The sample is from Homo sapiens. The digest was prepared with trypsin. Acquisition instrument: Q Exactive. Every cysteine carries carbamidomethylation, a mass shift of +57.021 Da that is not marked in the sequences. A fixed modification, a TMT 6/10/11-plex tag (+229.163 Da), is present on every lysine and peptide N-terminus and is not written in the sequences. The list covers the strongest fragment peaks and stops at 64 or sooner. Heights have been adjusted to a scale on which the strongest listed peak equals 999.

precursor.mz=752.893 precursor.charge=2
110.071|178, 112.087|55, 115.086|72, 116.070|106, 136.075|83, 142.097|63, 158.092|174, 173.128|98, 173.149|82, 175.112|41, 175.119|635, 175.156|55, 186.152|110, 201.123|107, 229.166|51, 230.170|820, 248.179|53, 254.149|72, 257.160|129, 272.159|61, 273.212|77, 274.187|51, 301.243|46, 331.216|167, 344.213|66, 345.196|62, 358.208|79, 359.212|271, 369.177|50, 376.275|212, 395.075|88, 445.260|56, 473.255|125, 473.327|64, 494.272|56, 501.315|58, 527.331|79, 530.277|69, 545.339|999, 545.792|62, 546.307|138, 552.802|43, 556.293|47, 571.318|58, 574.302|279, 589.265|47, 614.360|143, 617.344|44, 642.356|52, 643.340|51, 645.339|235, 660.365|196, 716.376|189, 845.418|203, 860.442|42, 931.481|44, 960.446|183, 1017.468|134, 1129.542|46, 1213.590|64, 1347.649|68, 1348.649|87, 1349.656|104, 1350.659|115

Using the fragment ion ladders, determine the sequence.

The 2+ precursor ion, m/z 752.893, has neutral mass 1503.771 Da.

With water plus a proton (19.018) as the starting point, the y ladder from the C-terminus reads:
y1 175.119: +156.101 = R
y2 274.187: +99.068 = V
y(n) 545.339: +271.152 = a gap of unknown composition
y(n) 660.365: +115.026 = a mass that would fit D
y(n) 860.442: +200.077 = a mass that would fit A + E
y(n) 931.481: +71.039 = A
From the last y ion to the whole peptide (MH+): 573.30 = a gap of unknown composition

The b series goes from the N-terminus, and its starting value is a proton (1.007):
b1 359.212: +358.205 = E with the terminal +229.16
b2 473.255: +114.043 = N
b3 574.302: +101.047 = T
b4 645.339: +71.037 = A
b5 716.376: +71.037 = A
b6 845.418: +129.042 = E
b7 960.446: +115.028 = a mass that would fit D
b8 1017.468: +57.022 = G

Between the cleavages of b 1017.468 and y 274.187, by the precursor mass: 214.13 = a mass that would fit L/I + T

These steps get as far as ENTAAE[115.028 Da]G[214.13 Da]VR, leaving the gaps open.

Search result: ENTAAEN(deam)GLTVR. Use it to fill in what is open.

115.028 Da is N(deam), whose residues add up to 115.027.
214.13 Da is LT, whose residues add up to 214.132.
Its calculated mass is 1503.773 Da, and the precursor gives 1503.771.

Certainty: 99%
Assigned peaks: 112.087 = R-NH3 immonium, 158.092 = y1-NH3, 173.128 = int TV-CO, 175.119 = y1, 201.123 = int TV, 230.170 = tag ion, 254.149 = int GLT-H2O, 257.160 = y2-NH3, 272.159 = int GLT, 274.187 = y2, 331.216 = a1, 358.208 = y3-NH3, 359.212 = b1, 445.260 = a2, 473.255 = b2, 527.331 = y5-H2O, 545.339 = y5, 546.307 = a3, 556.293 = b3-H2O, 574.302 = b3, 617.344 = a4, 642.356 = y6-H2O, 643.340 = y6-NH3, 645.339 = b4, 660.365 = y6, 716.376 = b5, 845.418 = b6, 860.442 = y8, 931.481 = y9, 960.446 = b7, 1017.468 = b8, 1129.542 = y11-NH3, 1213.590 = b10-H2O